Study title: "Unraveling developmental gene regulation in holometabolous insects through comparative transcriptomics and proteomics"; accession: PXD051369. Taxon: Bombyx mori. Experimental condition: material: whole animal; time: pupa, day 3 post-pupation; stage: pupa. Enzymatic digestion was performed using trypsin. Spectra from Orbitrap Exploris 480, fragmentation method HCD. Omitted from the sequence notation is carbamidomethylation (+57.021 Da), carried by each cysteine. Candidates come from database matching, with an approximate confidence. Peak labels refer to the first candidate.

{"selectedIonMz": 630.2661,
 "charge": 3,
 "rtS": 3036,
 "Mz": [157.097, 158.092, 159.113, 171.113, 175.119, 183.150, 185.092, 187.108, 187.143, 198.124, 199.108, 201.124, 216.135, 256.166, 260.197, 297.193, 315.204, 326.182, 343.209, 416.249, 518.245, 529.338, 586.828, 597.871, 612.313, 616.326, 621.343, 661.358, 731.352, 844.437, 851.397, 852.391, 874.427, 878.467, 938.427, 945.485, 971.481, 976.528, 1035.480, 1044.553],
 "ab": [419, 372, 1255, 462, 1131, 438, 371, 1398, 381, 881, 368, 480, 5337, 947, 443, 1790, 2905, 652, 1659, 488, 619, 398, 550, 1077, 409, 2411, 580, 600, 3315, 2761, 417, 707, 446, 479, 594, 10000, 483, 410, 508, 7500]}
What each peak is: 851.397 = y8 | 938.427 = y9 | 1035.480 = y10 | 518.245 = y10++ | 874.427 = y9-CH4SO | 971.481 = y10-CH4SO
Shortlist:
#1 VMESEM(+15.99)MPSGDGQTM(+15.99)VK [long shot]
#2 VMESEMM(+15.99)PSGDGQTM(+15.99)VK [long shot]
#3 VM(+15.99)ESEMMPSGDGQTM(+15.99)VK [long shot]
Probably mixed in: SKVTLDCIPAR, charge 2, m/z 630.34; its peaks: 175.119 = y1 | 216.135 = b2 | 315.204 = b3 | 343.209 = y3 | 416.249 = b4 | 529.338 = b5 | 616.326 = y5 | 731.352 = y6 | 844.437 = y7 | 945.485 = y8 | 1044.553 = y9